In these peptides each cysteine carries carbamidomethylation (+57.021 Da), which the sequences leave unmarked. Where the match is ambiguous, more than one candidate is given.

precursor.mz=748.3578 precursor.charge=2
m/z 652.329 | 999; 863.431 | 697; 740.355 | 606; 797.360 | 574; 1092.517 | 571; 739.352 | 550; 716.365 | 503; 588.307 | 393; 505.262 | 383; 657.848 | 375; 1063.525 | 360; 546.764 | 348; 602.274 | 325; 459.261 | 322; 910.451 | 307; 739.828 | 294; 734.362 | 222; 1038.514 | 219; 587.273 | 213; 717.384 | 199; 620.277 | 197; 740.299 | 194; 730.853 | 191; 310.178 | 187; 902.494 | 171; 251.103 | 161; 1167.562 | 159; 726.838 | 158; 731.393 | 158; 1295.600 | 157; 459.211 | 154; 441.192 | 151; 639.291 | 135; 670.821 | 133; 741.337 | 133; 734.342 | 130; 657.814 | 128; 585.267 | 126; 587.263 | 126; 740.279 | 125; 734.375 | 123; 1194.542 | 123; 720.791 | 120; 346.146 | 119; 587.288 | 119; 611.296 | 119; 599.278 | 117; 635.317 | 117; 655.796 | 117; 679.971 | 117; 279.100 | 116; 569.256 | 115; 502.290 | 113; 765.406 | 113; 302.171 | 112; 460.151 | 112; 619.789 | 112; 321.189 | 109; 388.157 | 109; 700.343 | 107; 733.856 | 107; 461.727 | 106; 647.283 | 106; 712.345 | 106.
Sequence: LSTMAEFQEGNLR
Confidence: 0.90
Competing matches: none in contention
Calculated mass: 1494.7137 Da
Explained intensity: 23%
Bond coverage: 7 of 12
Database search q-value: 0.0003
Observed mass: 1494.701 Da
Order not fixed by the main ion series: L1-S2, A5-E6, G10-R13
Fragment matches:
302.17 b3
459.26 y4
588.31 y5
639.29 y11-H2O(2+)
716.37 y6
739.35 precursor-H2O(2+)
863.43 y7
1063.53 y9
1194.54 y10
1295.60 y11

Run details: The sample derives from Flavobacterium sp. F52. The sample: strain: DSM2064 (UW101); material: whole cells; medium: minimal A medium with xyloglucan. Peptides were generated by digestion with trypsin. These spectra were measured on Orbitrap Fusion.